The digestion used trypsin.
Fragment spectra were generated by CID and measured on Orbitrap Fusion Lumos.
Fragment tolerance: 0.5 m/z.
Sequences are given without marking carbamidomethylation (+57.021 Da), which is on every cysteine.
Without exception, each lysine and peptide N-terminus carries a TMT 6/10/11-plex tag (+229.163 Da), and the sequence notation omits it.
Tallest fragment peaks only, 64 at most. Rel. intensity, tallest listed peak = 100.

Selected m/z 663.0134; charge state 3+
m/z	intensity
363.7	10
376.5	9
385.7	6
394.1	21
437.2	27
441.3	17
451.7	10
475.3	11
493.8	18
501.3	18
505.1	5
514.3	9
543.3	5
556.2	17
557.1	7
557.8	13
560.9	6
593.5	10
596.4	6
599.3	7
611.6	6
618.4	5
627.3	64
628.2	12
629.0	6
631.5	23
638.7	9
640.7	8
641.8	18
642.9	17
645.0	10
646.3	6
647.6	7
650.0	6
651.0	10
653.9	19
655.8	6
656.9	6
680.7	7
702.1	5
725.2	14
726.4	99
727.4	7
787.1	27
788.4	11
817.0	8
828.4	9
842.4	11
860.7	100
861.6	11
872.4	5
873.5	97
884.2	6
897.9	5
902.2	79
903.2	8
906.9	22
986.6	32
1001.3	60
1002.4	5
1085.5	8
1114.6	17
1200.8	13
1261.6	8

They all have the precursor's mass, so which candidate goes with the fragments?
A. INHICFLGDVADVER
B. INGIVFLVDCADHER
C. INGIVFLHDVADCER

B

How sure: 99%
Peak annotations: 394.1 -> y6^2, 441.3 -> y3, 451.7 -> y7^2, 493.8 -> b7^2, 501.3 -> y8^2, 514.3 -> b3, 556.2 -> y4, 557.1 -> y4+i, 557.8 -> y9^2, 599.3 -> a4, 627.3 -> y5 or b4, 631.5 -> y10^2, 726.4 -> b5, 727.4 -> b5+i, 787.1 -> y6, 842.4 -> b13^2, 873.5 -> b6, 897.9 -> b14-H2O^2, 902.2 -> y7, 903.2 -> y7+i, 906.9 -> b14^2, 986.6 -> b7, 1001.3 -> y8, 1002.4 -> y8+i, 1085.5 -> b8, 1114.6 -> y9, 1200.8 -> b9, 1261.6 -> y10